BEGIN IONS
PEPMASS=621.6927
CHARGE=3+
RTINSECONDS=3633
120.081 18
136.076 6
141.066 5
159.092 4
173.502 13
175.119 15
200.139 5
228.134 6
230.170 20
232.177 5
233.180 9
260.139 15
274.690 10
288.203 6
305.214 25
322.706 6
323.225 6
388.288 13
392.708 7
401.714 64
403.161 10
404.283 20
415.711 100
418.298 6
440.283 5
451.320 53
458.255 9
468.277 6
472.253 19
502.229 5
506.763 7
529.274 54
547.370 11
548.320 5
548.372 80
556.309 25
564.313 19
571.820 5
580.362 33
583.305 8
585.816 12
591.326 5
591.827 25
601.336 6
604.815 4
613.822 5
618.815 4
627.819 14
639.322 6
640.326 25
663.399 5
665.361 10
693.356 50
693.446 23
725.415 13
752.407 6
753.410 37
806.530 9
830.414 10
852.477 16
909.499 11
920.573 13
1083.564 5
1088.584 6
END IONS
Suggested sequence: [+304.2071]-VC[+57.0215]EHLNLLEK[+304.2071]
How sure: confident
Other candidates: none close
Calculated monoisotopic mass: 1862.0581 Da; Precursor mass error: -1.0 ppm; Matched intensity: 43%; Backbone bonds with an ion: 9 of 9
Labelled peaks: 415.71 -> b4++, 529.27 -> b6++, 451.32 -> y1, 693.36 -> b3, 580.36 -> y2, 305.21 -> intact tag, 693.45 -> y3, 404.28 -> b1, 472.25 -> b5++, 564.31 -> b2, 920.57 -> y5, 585.82 -> b7++, 830.41 -> b4, 665.36 -> a3, 806.53 -> y4, 228.13 -> int(LN), 200.14 -> int(LN-CO)

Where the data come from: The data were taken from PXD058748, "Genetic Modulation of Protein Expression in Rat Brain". Sampled organism(s): Rattus norvegicus. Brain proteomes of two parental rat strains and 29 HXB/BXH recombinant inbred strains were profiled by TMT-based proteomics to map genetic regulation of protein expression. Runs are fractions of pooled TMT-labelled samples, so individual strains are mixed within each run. Conditions of this sample: material: whole brain. Cleavage enzyme: trypsin. For these measurements the instrument was Orbitrap Fusion and fragmentation was done by HCD.